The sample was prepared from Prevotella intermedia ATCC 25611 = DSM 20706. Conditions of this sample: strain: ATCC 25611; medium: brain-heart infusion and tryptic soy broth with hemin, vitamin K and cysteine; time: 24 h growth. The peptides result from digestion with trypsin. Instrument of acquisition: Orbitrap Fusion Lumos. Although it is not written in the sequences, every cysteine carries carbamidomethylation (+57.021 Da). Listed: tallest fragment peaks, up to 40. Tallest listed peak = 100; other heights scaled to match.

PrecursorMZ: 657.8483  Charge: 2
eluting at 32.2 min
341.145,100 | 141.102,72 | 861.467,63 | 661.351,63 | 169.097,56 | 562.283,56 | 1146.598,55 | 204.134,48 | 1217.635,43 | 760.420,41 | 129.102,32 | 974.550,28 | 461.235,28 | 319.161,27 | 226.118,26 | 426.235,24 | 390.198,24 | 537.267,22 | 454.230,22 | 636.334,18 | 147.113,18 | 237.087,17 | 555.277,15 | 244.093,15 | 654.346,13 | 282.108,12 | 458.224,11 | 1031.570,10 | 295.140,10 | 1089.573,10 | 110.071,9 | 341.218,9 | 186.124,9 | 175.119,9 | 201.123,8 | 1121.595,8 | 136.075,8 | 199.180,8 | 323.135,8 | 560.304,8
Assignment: PAGDLTVVTAADGK
Est. probability: 99%
Modified residues: none; Mass error: -0.5 ppm; Intensity explained: 89%; Backbone bonds with an ion: 13 of 13; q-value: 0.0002; Neutral mass: 1313.682 Da; Specificity: one end was not made by the enzyme; Stretches of unproven order: none
Explained peaks: y1 (147.113) | y2 (204.134) | y3 (319.161) | y4 (390.198) | y5 (461.235) | y6 (562.283) | y7 (661.351) | y8 (760.420) | y9 (861.467) | y10 (974.550) | y11 (1089.573) | y12 (1146.598) | y13 (1217.635) | b2 (169.097) | b3 (226.118) | b4 (341.145) | b5 (454.230) | b6 (555.277) | b7 (654.346) | y1-H2O (129.102) | y2-H2O (186.124) | b4-H2O (323.135) | b6-H2O (537.267) | b7-H2O (636.334) | a2 (141.102) | a5 (426.235) | int(TV) (201.123) | int(AGD) (244.093)